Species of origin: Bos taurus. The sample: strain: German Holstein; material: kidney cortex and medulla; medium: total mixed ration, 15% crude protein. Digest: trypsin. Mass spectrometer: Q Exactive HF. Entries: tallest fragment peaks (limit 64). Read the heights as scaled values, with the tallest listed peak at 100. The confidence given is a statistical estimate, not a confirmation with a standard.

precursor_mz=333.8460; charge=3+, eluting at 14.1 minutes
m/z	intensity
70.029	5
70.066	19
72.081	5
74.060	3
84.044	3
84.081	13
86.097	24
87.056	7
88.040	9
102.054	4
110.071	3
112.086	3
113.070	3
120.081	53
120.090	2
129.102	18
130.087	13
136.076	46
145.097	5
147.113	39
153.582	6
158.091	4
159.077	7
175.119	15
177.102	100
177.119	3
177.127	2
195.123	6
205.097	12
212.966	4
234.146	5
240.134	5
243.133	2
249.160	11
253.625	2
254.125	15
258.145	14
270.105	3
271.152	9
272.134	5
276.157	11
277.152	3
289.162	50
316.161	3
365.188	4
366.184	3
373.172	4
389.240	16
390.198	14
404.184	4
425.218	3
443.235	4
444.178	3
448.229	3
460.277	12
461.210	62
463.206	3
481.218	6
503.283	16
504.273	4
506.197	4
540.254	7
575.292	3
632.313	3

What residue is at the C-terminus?
The residue is lysine (K).

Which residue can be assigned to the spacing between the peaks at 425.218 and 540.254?
Subtraction gives 115.036, which matches the residue mass of asparagine (N) with deamidation (115.027).

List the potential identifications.
  NRPGN(deam)ALEK	0.95

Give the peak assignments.
  70.066 Imm-P
  74.060 y1^2
  84.044 Imm-E-H2O
  84.081 Imm-K-NH3
  86.097 Imm-L/I
  87.056 a1
  102.054 Imm-E
  112.086 Imm-R-NH3
  129.102 y1-H2O
  130.087 y1-NH3
  147.113 y1
  195.123 y3^2
  254.125 b2-NH3
  258.145 y2-H2O
  271.152 b2
  276.157 y2
  365.188 y7^2
  389.240 y3
  425.218 b4
  443.235 y8^2
  460.277 y4
  540.254 b5
  575.292 y5
  632.313 y6